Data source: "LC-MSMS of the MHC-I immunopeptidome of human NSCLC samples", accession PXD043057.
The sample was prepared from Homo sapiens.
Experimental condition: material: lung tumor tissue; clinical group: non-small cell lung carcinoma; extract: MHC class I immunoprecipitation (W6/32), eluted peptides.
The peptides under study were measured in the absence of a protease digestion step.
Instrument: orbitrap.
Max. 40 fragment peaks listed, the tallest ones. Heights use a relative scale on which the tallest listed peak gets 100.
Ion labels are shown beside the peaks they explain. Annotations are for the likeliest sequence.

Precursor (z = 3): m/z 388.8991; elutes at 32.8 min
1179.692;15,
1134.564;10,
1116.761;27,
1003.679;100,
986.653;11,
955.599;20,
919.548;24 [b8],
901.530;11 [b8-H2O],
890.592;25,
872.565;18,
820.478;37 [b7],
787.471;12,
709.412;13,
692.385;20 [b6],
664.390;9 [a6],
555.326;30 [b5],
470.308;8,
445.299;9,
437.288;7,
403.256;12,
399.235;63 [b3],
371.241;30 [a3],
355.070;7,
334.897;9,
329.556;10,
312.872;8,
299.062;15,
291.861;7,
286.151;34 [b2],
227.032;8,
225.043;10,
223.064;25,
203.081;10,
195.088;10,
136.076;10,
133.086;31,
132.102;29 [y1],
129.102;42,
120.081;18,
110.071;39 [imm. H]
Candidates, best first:
1) RELVGHKVNL (99%)
Molecular formula: C51H89N17O14
Calculated monoisotopic mass: 1163.6775 Da
Mass error: -1.7 ppm
Bonds covered: 7 of 9
Protein: Phenylalanine--tRNA ligase alpha subunit (FARSA, Q9Y285)
Residues: 475-484
Neutral mass: 1163.675 Da